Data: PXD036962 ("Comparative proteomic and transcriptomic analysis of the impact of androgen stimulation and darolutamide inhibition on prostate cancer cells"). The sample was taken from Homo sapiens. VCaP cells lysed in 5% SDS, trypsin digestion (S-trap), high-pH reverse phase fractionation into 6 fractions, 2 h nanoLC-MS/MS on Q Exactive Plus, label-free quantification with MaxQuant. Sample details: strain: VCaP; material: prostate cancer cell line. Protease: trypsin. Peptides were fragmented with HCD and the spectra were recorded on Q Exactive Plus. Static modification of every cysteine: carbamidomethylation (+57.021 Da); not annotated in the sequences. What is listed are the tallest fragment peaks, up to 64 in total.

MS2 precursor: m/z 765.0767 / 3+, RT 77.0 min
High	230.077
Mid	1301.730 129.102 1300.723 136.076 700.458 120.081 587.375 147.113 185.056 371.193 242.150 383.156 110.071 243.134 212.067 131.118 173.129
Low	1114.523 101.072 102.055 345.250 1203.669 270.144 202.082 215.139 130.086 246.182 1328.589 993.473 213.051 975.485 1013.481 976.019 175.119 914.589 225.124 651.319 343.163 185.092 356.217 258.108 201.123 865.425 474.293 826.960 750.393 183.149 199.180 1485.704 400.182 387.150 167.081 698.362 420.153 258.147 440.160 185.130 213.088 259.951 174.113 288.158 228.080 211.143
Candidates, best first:
1) DNLGIQHSQPSSDTLLLEVVK [0.99]
Precursor error: +5.3 ppm
Share of listed intensity explained: 65%
Bond coverage: 14 of 20
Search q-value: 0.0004
Observed mass: 2292.208 Da
Stretches of unproven order: D1-N2, I5-Q6, H7-S8, S11-D13, T14-L15
Explained peaks:
| m/z | ion |
|---|---|
| 147.11 | y1 |
| 246.18 | y2 |
| 345.25 | y3 |
| 173.13 | y3 2+ |
| 474.29 | y4 |
| 587.38 | y5 |
| 700.46 | y6 |
| 914.59 | y8 |
| 1203.67 | y11 |
| 1300.72 | y12 |
| 826.96 | y15 2+ |
| 976.02 | y18 2+ |
| 230.08 | b2 |
| 343.16 | b3 |
| 400.18 | b4 |
| 865.43 | b8 |
| 993.47 | b9 |
| 129.10 | y1-H2O |
| 130.09 | y1-NH3 |
| 212.07 | b2-H2O |
| 213.05 | b2-NH3 |
| 383.16 | b4-NH3 |
| 202.08 | a2 |
| 167.08 | internal PS-H2O |
| 185.09 | internal PS |
| 215.14 | internal TL |
| 225.12 | internal LE-H2O |
| 242.15 | internal IQ |
| 243.13 | internal LE |
| 356.22 | internal LLE |
| 387.15 | internal PSSD |
| 101.07 | immonium Q |
| 102.06 | immonium E |
| 110.07 | immonium H |
| 1301.73 | y12 iso1 |